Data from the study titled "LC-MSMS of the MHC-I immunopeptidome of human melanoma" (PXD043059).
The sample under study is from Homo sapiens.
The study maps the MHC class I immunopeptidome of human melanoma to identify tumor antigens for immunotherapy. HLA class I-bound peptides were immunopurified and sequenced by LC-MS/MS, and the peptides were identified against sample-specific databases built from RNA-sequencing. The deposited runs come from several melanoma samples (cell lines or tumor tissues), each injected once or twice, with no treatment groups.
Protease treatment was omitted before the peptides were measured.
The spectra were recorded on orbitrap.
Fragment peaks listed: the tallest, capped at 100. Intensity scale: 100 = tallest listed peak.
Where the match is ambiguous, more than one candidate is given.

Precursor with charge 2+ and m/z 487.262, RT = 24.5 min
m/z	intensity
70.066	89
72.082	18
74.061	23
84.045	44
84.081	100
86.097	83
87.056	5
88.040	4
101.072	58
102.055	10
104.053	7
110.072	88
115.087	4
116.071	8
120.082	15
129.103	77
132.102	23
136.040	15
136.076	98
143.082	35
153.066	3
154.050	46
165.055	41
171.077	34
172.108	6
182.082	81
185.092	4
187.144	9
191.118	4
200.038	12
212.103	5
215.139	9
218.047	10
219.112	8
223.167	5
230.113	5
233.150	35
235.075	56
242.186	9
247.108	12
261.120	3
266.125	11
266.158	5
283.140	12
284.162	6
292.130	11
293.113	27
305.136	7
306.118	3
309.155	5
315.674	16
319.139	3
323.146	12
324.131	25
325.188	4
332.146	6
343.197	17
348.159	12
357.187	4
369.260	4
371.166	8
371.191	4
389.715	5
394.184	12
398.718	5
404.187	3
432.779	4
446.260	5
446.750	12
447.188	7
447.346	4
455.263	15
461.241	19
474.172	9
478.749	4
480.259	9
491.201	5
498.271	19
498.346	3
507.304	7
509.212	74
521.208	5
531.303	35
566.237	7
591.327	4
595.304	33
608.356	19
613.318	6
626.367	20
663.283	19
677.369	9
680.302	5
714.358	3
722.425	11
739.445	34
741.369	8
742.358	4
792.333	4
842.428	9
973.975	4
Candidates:
- SM[Oxidation]LKHQTL 0.99
PTMs: oxidation on M2
Chemical formula: C41H72N12O13S
Theoretical neutral mass: 972.5063 Da
Share of listed intensity explained: 43%
Measured neutral mass: 972.509 Da
Residues the ladder does not order: S1-M2
Fragment ions: Imm-T (74.061), Imm-Q-NH3 (84.045), Imm-K-NH3 (84.081), Imm-L/I (86.097), Imm-Q (101.072), Imm-M (104.053), Imm-H (110.072), y1 (132.102), b2-CH4SO (171.077), y2-H2O (215.139), b4-NH3++ (230.113), y2 (233.150), b2 (235.075), b3-CH4SO (284.162), y3-H2O (343.197), b3 (348.159), b6++ (371.191), prec-CH4SO++ (455.263), prec-NH3++ (478.749), y4-H2O (480.259), y4 (498.271), int(LKHQ) (507.304), b5-H2O (595.304), y5-H2O (608.356), b5 (613.318), y5 (626.367), y6-NH3 (722.425), y6 (739.445), b6 (741.369), b7 (842.428)